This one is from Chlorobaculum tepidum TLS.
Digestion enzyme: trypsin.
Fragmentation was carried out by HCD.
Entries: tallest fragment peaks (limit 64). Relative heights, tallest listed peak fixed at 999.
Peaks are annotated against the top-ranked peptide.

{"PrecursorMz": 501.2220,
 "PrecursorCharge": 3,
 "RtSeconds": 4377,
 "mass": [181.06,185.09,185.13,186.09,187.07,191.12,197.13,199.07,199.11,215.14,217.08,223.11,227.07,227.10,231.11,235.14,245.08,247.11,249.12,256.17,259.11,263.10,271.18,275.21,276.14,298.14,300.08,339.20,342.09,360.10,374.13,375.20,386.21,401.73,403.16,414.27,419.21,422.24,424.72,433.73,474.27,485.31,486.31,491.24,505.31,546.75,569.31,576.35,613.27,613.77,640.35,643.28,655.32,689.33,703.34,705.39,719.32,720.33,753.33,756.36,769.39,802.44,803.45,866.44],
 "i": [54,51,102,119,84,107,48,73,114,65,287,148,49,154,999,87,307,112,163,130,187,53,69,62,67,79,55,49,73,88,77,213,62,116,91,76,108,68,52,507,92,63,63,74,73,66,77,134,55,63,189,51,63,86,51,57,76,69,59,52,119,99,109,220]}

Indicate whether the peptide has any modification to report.
Yep: oxidation on M10.

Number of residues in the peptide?
Residue count: 12.

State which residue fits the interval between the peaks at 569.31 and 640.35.
For a gap of 71.04, the match is alanine (A), with residue mass 71.04.

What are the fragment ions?
y7²⁺: 433.73
y7: 866.44
y5: 640.35
b2-H2O: 259.11
a2: 249.12
y5-CH4SO: 576.35
y6: 769.39
y7-CH4SO²⁺: 401.73
y7-CH4SO: 802.44
int(DED): 360.10
int(PEA): 298.14
y4: 569.31
b3-H2O: 374.13
y8²⁺: 491.24
int(DED-H2O): 342.09
y4-CH4SO: 505.31
int(PEAFM(ox)K): 720.33
y3: 422.24
y9-H2O²⁺: 546.75
y10²⁺+i: 613.77
y2: 275.21
y6-CH4SO: 705.39
y10²⁺: 613.27
y7-H2O²⁺: 424.72

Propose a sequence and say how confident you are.
EFDEDPEAFM(ox)KK (99%)

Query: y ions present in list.
y2, y3, y4, y5, y6, y7, y8 and y10.